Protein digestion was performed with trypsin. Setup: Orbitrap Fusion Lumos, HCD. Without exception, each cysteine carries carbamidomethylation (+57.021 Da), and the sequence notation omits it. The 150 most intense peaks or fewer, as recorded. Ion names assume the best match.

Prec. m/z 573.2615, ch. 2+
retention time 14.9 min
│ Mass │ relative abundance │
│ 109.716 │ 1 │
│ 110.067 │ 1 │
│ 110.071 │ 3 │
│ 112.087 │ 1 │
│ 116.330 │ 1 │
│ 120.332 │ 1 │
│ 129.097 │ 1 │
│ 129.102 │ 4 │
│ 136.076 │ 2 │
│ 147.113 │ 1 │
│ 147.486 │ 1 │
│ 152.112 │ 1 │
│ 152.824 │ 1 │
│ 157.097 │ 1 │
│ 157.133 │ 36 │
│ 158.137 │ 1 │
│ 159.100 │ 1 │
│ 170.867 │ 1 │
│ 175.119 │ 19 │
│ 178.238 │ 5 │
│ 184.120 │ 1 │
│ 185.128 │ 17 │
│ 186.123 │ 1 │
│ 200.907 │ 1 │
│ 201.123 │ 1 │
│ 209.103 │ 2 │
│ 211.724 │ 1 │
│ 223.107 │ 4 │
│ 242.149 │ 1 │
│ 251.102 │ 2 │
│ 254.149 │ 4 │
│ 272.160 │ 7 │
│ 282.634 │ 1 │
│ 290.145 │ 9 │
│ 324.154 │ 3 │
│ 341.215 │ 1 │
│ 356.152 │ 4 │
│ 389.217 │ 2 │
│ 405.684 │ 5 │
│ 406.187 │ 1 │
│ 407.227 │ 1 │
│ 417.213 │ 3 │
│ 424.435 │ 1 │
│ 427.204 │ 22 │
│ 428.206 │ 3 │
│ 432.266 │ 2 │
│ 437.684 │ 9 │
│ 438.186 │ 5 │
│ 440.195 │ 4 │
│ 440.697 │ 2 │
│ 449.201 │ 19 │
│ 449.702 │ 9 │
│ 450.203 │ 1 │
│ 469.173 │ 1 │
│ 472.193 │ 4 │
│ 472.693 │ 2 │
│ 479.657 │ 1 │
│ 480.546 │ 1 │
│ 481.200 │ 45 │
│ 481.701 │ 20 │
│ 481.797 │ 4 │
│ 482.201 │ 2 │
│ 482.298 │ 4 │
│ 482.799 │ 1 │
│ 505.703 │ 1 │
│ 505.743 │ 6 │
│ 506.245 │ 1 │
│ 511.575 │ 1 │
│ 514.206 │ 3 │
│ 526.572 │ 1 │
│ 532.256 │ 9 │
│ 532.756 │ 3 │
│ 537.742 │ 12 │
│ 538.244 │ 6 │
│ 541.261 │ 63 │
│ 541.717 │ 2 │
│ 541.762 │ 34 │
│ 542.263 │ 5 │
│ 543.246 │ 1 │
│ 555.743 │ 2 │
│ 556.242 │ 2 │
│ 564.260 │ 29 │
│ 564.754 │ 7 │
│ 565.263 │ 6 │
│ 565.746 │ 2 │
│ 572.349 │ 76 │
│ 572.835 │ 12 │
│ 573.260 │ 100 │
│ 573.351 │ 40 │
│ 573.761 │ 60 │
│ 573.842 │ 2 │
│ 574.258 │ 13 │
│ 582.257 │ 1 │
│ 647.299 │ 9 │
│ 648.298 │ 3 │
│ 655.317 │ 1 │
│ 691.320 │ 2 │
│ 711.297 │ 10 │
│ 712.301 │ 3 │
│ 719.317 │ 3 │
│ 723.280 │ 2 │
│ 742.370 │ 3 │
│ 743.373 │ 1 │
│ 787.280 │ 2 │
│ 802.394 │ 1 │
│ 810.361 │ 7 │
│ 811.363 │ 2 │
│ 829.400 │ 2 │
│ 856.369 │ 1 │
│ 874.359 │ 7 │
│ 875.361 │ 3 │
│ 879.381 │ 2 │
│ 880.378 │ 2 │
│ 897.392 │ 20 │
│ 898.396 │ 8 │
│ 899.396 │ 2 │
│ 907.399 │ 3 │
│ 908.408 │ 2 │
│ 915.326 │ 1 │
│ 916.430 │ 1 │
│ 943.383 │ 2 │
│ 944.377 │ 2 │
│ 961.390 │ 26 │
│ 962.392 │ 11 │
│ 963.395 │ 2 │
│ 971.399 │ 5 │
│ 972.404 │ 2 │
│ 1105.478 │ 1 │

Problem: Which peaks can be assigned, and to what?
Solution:
* 175.119 = y_1 +R
* 290.145 = y_2 +D
* 427.204 = y_3 +H
* 564.260 = y_4 +H
* 282.634 = y_4++
* 711.297 = y_5 +M(+15.99)
* 356.152 = y_5++
* 874.359 = y_6 +Y
* 437.684 = y_6++
* 961.390 = y_7 +S
* 481.200 = y_7++
* 537.742 = y_8++ +L
* 185.128 = b_2 +AL
* 272.160 = b_3 +S
* 582.257 = b_5 +YM(+15.99)
* 719.317 = b_6 +H
* 856.369 = b_7 +H
* 971.399 = b_8 +D
* 647.299 = y_5-CH4SO
* 324.154 = y_5-CH4SO++
* 810.361 = y_6-CH4SO
* 405.684 = y_6-CH4SO++
* 897.392 = y_7-CH4SO
* 943.383 = y_7-H2O
* 449.201 = y_7-CH4SO++
* 472.193 = y_7-H2O++
* 505.743 = y_8-CH4SO++
* 254.149 = b_3-H2O
* 417.213 = b_4-H2O
* 655.317 = b_6-CH4SO
* 907.399 = b_8-CH4SO
* 157.133 = a_2
* 691.320 = a_6
* 541.261 = parent-CH4SO++
* 573.260 = parent++
* 201.123 = int. LS
* 223.107 = int. SY-CO
* 251.102 = int. SY
* 110.071 = H immonium
* 112.087 = R-NH3 immonium
* 136.076 = Y immonium
* 158.137 = a_2 M+1
* 406.187 = y_6-CH4SO++ M+1
* 428.206 = y_3 M+1
* 438.186 = y_6++ M+1
* 449.702 = y_7-CH4SO++ M+1
* 450.203 = y_7-CH4SO++ M+2
* 472.693 = y_7-H2O++ M+1
* 481.701 = y_7++ M+1
* 482.201 = y_7++ M+2
* 506.245 = y_8-CH4SO++ M+1
* 538.244 = y_8++ M+1
* 541.762 = parent-CH4SO++ M+1
* 542.263 = parent-CH4SO++ M+2
* 565.263 = y_4 M+1
* 573.761 = parent++ M+1
* 574.258 = parent++ M+2
* 648.298 = y_5-CH4SO M+1
* 712.301 = y_5 M+1
* 811.363 = y_6-CH4SO M+1
* 875.361 = y_6 M+1
* 898.396 = y_7-CH4SO M+1
* 899.396 = y_7-CH4SO M+2
* 908.408 = b_8-CH4SO M+1
* 962.392 = y_7 M+1
* 963.395 = y_7 M+2
* 972.404 = b_8 M+1

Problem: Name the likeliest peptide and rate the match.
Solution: {"ALSYM(+15.99)HHDR": "99%"}

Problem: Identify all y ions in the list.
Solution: y1, y2, y3, y4, y5, y6, y7 and y8.

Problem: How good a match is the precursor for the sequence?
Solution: Calculated m/z: 573.2615; error: +0.1 ppm.

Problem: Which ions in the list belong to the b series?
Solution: b2, b3, b5, b6, b7 and b8.